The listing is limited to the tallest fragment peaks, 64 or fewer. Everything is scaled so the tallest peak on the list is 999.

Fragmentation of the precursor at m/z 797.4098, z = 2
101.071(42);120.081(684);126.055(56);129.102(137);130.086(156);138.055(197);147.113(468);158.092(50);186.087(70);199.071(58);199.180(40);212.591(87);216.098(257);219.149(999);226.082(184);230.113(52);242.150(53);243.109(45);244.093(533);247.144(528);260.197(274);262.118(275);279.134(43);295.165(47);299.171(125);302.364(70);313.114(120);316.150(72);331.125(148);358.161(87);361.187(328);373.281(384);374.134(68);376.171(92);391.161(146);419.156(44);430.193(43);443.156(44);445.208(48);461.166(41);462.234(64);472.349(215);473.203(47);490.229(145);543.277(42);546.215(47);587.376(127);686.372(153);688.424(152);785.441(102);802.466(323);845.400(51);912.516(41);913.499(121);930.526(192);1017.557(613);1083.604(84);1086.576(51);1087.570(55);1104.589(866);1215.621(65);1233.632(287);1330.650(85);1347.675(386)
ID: VFNESSQNTDVLIK
Match probability: 99%
Modifications: none | Elemental formula: C69H112N18O25 | Error: +0.3 ppm | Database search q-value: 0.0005 | Protein match: Uroporphyrinogen-III C-methyltransferase (JBJ86_01185, A0AAN5PH27) | Position in protein: 316-329
Fragment assignments: 219.15 [a2] | 1104.59 [y10] | 120.08 [immonium F] | 1017.56 [y9] | 244.09 [internal-NE] | 247.14 [b2] | 147.11 [y1] | 1347.68 [y12] | 373.28 [y3] | 361.19 [b3] | 802.47 [y7] | 1233.63 [y11] | 262.12 [internal-FN] | 260.20 [y2] | 216.10 [internal-SQ] | 472.35 [y4] | 930.53 [y8] | 226.08 [internal-NE-H2O] | 130.09 [y1-NH3] | 688.42 [y6] | 331.13 [internal-NES] | 391.16 [internal-FNE] | 490.23 [b4] | 129.10 [y1-H2O] | 587.38 [y5] | 913.50 [y8-NH3] | 313.11 [internal-NES-H2O] | 785.44 [y7-NH3] | 1330.65 [y12-NH3] | 316.15 [internal-TDV] | 1215.62 [y11-H2O] | 462.23 [a4] | 1087.57 [y10-NH3] | 1086.58 [y10-H2O] | 473.20 [b4-NH3] | 243.11 [internal-QN] | 430.19 [internal-NTDV] | 101.07 [immonium Q] | 912.52 [y8-H2O]

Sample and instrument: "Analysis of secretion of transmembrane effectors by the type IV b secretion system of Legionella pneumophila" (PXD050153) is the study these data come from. Source species: Legionella pneumophila. Proteolysis was carried out with trypsin. The mass spectrometer used was Q Exactive, with HCD as the fragmentation method.